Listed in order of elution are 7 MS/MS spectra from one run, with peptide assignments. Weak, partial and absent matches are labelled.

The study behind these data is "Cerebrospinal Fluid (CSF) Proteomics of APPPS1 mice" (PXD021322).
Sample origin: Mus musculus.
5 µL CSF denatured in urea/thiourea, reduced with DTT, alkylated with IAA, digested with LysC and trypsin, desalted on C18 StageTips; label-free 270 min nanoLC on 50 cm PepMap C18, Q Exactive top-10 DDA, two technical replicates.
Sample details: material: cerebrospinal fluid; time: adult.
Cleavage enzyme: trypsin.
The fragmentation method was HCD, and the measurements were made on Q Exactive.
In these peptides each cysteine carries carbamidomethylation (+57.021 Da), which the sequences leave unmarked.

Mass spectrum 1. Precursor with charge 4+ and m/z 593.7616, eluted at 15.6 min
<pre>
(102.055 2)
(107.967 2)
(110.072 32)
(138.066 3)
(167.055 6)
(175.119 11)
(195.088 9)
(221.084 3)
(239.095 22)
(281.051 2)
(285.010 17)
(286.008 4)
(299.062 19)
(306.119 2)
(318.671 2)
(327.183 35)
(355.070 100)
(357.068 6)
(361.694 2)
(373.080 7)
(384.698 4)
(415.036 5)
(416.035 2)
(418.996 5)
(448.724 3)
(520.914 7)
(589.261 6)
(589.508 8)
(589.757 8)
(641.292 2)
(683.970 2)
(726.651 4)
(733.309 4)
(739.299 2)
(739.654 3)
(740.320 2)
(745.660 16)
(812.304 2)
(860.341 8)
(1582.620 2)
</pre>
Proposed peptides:
* HGEETEEERSYEGAN(+0.98)GRQHR [0.90]
Chemical formula: C94H142N34O39
Bonds covered: 7 of 19
Order not shown by the fragments: E3-E7, E8-E12, G13-A14, G16-H19
Labelled peaks: 175.119 is y1 +R, 327.183 is y5^2, 384.698 is y6^2 +N(+0.98), 448.724 is y8^2 +GA, 520.914 is y13^3, 726.651 is y18^3, 745.660 is y19^3 +G, 195.088 is b2 +HG, 812.304 is b7, 860.341 is b15^2, 733.309 is b19^3, 318.671 is y5-NH3^2, 306.119 is b3-H2O, 589.261 is prec-H2O^4, 589.508 is prec-NH3^4, 102.055 is imm(E), 110.072 is imm(H), 589.757 is prec-NH3^4 isotope

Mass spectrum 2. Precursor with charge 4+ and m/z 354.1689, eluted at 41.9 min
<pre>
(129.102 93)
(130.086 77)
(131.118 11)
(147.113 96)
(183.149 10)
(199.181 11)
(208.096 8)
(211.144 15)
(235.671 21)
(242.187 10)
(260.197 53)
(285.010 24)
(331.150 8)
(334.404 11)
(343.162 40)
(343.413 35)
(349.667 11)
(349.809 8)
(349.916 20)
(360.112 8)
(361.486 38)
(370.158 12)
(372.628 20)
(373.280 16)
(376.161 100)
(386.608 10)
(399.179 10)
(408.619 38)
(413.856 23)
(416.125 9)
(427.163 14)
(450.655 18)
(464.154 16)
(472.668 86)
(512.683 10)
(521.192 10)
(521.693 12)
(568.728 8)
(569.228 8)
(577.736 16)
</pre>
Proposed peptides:
* LQTCCDKPLLK plus a calcium ion in place of two protons (+37.947 Da), site not determined [0.40]
Labelled peaks: 147.113 is y1 +K, 260.197 is y2 +L, 373.280 is y3 +L, 235.671 is y4^2 +P, 472.668 is b7^2, 521.192 is b8^2 +P, 577.736 is b9^2 +L, 129.102 is y1-H2O, 130.086 is y1-NH3, 242.187 is y2-H2O, 464.154 is b7-NH3^2, 512.683 is b8-NH3^2, 568.728 is b9-H2O^2, 569.228 is b9-NH3^2, 349.667 is prec-H2O^4, 349.916 is prec-NH3^4, 183.149 is internal PL-CO, 211.144 is internal PL, 521.693 is b8^2 isotope

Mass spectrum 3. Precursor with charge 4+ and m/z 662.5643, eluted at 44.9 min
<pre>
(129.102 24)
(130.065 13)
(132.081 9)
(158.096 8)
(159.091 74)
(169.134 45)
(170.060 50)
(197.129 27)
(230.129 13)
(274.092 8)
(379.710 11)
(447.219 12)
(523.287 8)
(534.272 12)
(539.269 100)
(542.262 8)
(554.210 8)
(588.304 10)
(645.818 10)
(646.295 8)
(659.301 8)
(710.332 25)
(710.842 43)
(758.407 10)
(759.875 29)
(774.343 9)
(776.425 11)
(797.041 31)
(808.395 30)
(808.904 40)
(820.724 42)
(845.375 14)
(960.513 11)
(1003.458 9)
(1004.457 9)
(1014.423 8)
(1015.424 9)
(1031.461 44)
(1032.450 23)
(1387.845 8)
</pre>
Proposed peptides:
* WASSREDAGAPVEDSQGQTKVGNEK with an M+1 precursor [0.90]
Chemical formula: C109H172N34O43
Bonds covered: 9 of 24
Order not shown by the fragments: S3-A10, S15-Q16, G17-V21, G22-K25
Labelled peaks: 447.219 is y4, 960.513 is y9, 588.304 is y11^2 +SQ, 645.818 is y12^2 +D, 710.332 is y13^2 +E, 759.875 is y14^2 +V, 808.395 is y15^2 +P, 539.269 is y15^3, 797.041 is y23^3, 820.724 is y24^3 +A, 1031.461 is b10, 129.102 is y1-H2O, 758.407 is y7-NH3, 379.710 is y7-NH3^2, 1014.423 is b10-NH3, 230.129 is a2, 1003.458 is a10, 169.134 is internal PV-CO, 197.129 is internal PV, 159.091 is imm(W), 808.904 is y15^2 isotope, 1004.457 is a10 isotope, 1015.424 is b10-NH3 isotope

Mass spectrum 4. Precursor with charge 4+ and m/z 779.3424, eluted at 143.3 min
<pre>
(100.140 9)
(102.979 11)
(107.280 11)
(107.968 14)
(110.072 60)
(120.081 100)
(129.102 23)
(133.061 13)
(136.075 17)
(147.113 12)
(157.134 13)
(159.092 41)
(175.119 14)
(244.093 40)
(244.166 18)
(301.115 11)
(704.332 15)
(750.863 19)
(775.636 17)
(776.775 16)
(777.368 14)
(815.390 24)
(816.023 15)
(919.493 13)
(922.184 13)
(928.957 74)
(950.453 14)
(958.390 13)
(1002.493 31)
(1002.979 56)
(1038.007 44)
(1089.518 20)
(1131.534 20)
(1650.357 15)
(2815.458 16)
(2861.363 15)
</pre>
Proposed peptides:
* DQGSCGSCWAFGAVEAISDRTCIHTNGR with an M+2 precursor [0.90]
Chemical formula: C126H194N42O45S3
Bonds covered: 8 of 27
Order not shown by the fragments: D1-Q2, S4-W9, G12-V14, A16-G27
Labelled peaks: 175.119 is y1 +R, 750.863 is y13^2, 815.390 is y14^2 +E, 928.957 is y17^2 +GAV, 1002.493 is y18^2 +F, 1038.007 is y19^2 +A, 244.093 is b2 +DQ, 301.115 is b3 +G, 110.072 is imm(H), 120.081 is imm(F), 159.092 is imm(W)

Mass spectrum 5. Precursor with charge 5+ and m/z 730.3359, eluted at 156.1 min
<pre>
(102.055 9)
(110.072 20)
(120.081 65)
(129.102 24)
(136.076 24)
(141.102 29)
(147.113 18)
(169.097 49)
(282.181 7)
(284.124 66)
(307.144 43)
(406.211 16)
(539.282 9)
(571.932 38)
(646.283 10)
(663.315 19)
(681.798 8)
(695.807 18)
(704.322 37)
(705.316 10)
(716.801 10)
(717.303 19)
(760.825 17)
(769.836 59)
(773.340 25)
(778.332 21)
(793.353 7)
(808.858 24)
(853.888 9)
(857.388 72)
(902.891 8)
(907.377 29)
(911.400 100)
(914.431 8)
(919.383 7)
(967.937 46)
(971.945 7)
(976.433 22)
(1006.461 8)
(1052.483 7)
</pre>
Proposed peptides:
* KAHCLSEVEHDTMPADLPAIAADFVEDQEVCK, carrying a sodium ion in place of a proton (+21.982 Da) at an undetermined site [0.40]
Labelled peaks: 147.113 is y1 +K, 307.144 is y2 +C, 406.211 is y3 +V, 663.315 is y5 +QE, 778.332 is y6 +D, 907.377 is y7 +E, 1006.461 is y8 +V, 716.801 is y12^2, 773.340 is y13^2 +I, 808.858 is y14^2 +A, 857.388 is y15^2 +P, 704.322 is b12^2, 769.836 is b13^2 +M, 853.888 is b15^2 +PA, 911.400 is b16^2 +D, 967.937 is b17^2 +L, 914.431 is b25^3, 129.102 is y1-H2O, 646.283 is y5-NH3, 695.807 is b12-NH3^2, 760.825 is b13-H2O^2, 902.891 is b16-NH3^2, 141.102 is internal PA-CO, 169.097 is internal PA, 282.181 is internal LPA, 284.124 is internal PAD, 102.055 is imm(E), 110.072 is imm(H), 120.081 is imm(F)

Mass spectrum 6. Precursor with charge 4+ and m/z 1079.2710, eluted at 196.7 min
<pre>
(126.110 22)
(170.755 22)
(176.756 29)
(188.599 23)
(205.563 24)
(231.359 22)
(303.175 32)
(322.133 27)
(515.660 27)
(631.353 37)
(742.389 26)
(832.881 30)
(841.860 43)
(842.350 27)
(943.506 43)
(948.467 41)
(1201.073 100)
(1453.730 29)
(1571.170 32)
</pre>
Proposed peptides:
* MSDEIVHNLDGCEISLVGDDLDPERESLLLDMASLQQR with an M+1 precursor [0.55]
Labelled peaks: 303.175 is y2 +QR, 631.353 is y5 +SLQ, 948.467 is y8 +DMA, 943.506 is y16^2, 1201.073 is y21^2, 841.860 is b15-H2O^2, 842.350 is b15-NH3^2

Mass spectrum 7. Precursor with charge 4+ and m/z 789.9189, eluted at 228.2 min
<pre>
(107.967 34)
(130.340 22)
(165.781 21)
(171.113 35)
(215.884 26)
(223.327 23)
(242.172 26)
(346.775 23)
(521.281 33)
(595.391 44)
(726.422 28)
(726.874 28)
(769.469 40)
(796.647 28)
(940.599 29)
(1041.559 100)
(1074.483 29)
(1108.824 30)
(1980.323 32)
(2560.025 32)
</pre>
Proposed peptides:
* AVLTIDETGTEAAAVTVLQMVPMSMPPILR with an M+2 precursor [0.50]
* AVLTIDETGTEAAAVTVLQ(+0.98)MVPMSMPPILR with an M+1 precursor [0.05]
Labelled peaks for the first candidate: 595.391 is y5, 726.422 is y6 +M, 1041.559 is y9 +PMS, 521.281 is y9^2, 171.113 is b2 +AV